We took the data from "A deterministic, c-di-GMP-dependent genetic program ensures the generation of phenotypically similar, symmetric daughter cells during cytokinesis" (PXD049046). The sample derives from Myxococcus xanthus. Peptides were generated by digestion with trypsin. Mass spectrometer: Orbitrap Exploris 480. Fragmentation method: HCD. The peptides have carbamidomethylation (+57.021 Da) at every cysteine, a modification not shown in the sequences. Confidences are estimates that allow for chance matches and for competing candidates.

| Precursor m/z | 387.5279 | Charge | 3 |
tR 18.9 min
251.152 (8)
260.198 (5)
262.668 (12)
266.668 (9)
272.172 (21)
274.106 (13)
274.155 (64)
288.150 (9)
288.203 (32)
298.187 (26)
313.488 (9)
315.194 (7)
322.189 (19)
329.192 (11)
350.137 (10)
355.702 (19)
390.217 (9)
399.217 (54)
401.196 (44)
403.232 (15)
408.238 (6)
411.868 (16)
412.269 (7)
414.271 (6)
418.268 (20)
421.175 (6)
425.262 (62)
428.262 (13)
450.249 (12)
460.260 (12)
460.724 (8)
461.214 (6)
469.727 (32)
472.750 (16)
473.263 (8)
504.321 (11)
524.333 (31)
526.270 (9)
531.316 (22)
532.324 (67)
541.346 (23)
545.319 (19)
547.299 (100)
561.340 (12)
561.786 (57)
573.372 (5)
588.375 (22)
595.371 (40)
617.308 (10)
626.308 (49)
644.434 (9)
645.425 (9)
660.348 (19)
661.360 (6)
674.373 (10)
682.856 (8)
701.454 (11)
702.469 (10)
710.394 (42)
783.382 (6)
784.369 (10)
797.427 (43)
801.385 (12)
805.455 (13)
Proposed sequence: DTFSDAVHLR
Conf.: high
Modified residues: none | Elemental formula: C50H77N15O17 | Calculated monoisotopic mass: 1159.5622 Da | Intensity explained: 30% | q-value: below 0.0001 | Neutral mass: 1159.562 Da | Order not fixed by the main ion series: D1-T2, L9-R10
Assigned peaks: y2 288.203, y3 425.262, y4 524.333, y4^2 262.668, y5 595.371, y5^2 298.187, y6 710.394, y6^2 355.702, y7 797.427, y7^2 399.217, y8^2 472.750, y3-NH3 408.238, internal FSD 350.137, internal FSDA 421.175